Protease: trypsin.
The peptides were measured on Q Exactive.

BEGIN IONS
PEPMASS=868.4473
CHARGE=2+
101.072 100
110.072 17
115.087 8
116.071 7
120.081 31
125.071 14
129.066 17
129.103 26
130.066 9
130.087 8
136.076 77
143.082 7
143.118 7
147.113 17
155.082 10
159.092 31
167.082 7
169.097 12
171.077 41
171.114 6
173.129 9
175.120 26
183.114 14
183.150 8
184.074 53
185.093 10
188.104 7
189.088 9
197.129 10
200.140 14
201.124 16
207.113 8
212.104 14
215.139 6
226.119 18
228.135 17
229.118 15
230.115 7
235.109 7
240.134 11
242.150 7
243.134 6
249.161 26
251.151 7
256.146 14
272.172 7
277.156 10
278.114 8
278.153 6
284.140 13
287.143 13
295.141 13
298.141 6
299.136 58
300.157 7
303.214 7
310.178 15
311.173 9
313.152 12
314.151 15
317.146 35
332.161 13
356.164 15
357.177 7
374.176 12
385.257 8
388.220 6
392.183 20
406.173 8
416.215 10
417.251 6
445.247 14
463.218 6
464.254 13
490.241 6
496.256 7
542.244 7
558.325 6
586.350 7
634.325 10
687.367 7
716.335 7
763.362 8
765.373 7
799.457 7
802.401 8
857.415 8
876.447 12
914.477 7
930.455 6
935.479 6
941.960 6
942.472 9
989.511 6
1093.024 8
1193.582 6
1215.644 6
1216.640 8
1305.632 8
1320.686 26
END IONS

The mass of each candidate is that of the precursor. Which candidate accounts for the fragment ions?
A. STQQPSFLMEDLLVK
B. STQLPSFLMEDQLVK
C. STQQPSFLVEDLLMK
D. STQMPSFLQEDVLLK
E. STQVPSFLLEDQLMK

Selected: E, STQVPSFLLEDQLMK. The matched b and y ions number 3 for A, 3 for B, 4 for C, 3 for D and 9 for E.

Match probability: 0.99
Explained peaks:
- Imm-Q, 101.072
- b3-H2O, 299.136
- b2-H2O, 171.077
- b3, 317.146
- Imm-F, 120.081
- y1-H2O, 129.103
- y11, 1320.686
- y1, 147.113
- y7, 876.447
- b4, 416.215
- y5, 634.325
- b2, 189.088
- y1-NH3, 130.087
- y6, 763.362
- y2, 278.153
- a4, 388.220